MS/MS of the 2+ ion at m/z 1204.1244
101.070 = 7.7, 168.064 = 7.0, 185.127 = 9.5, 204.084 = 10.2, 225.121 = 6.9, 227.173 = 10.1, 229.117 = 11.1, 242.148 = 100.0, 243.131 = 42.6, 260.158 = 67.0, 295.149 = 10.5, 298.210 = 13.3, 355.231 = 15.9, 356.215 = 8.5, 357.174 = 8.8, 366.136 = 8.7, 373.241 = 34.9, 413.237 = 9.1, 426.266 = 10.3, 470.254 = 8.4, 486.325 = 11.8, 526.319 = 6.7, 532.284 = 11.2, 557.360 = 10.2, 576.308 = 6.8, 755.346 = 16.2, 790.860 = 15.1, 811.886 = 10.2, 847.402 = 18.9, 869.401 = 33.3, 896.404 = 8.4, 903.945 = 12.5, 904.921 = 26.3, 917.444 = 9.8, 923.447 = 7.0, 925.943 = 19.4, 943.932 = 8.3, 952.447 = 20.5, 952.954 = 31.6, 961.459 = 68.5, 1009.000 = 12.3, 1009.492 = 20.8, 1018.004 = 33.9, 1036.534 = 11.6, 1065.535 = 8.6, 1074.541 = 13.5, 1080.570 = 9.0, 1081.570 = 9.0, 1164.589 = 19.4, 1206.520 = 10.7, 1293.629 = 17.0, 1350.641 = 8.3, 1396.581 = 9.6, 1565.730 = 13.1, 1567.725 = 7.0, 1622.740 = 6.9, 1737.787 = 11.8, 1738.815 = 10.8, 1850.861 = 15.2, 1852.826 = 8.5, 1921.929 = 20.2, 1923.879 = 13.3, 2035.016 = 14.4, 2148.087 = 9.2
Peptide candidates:
1) DIIPHPSYLQEGSQGDIALLQL (high, 99%)
Elemental formula: C108H171N27O35 | Calculated monoisotopic mass: 2406.2431 Da | Mass error: -3.7 ppm | Species: Homo sapiens | Cleavage: one end was not made by the enzyme | Order taken from the database: D1-I2, I3-H5, P6-Y8, S13-Q14, Q21-L22
Annotated peaks: immonium Q = 101.070, int IA = 185.127, int II = 227.173, b2 = 229.117, y2-H2O = 242.148, y2-NH3 = 243.131, y2 = 260.158, int IAL = 298.210, y3-H2O = 355.231, y3-NH3 = 356.215, int GDIA = 357.174, y3 = 373.241, int DIAL = 413.237, int ALLQ = 426.266, y4 = 486.325, y5 = 557.360, b5 = 576.308, b15++ = 811.886, b16++ = 869.401, b8 = 923.447, b17++ = 925.943, b18-H2O++ = 952.447, b18-NH3++ = 952.954, b18++ = 961.459, b19-H2O++ = 1009.000, b19-NH3++ = 1009.492, b19++ = 1018.004, b9 = 1036.534, b20-H2O++ = 1065.535, b20++ = 1074.541, b10 = 1164.589, b11 = 1293.629, b12 = 1350.641, b14 = 1565.730, b16 = 1737.787, b17 = 1850.861, b18 = 1921.929, b19 = 2035.016, b20 = 2148.087

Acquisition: The sample was prepared from Homo sapiens. Sample details: material: tracheal aspirate; clinical group: intubated premature infant with lung injury. Digestion of the proteins employed trypsin. Instrument: Q Exactive (fragmentation by HCD).